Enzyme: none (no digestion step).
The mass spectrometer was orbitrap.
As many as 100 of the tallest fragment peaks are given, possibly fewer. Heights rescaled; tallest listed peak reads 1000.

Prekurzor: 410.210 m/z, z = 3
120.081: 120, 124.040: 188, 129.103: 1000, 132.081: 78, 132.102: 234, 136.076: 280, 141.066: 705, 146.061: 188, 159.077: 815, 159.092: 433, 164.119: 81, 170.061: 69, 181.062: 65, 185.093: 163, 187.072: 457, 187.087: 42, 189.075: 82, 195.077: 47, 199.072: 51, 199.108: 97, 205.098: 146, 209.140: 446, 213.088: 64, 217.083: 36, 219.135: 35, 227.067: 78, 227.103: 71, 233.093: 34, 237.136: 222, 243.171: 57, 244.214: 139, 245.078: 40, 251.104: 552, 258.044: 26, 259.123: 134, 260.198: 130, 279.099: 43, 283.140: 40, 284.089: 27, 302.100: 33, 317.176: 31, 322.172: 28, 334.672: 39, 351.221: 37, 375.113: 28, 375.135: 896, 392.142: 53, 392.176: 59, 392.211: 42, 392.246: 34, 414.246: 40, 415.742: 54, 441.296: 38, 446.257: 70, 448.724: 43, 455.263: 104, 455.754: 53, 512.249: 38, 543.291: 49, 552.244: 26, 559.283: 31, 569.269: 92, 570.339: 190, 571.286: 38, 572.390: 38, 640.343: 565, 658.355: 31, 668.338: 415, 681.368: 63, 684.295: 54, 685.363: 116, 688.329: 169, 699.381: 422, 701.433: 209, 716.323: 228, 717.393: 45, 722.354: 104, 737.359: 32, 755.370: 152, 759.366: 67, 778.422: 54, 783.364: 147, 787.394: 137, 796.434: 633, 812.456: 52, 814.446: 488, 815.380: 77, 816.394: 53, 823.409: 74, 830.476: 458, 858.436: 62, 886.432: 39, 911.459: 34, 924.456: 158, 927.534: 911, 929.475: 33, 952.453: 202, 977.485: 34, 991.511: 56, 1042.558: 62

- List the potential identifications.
  GEDPEERGVKL
P(correct): 0.99
Close rivals: none close

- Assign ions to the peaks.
  927.534 (y8), 159.077 (a2), 830.476 (y7), 187.072 (b2), 668.338 (internal PEERGV), 132.102 (y1), 701.433 (y6), 260.198 (y2), 455.263 (y8-18^2), 569.269 (internal PEERG), 1042.558 (y9), 243.171 (y2-17), 415.742 (y7^2), 455.754 (y8-17^2), 512.249 (internal PEER), 441.296 (internal RGVK), 572.390 (y5), 351.221 (y6^2), 302.100 (b3), 284.089 (b3-18)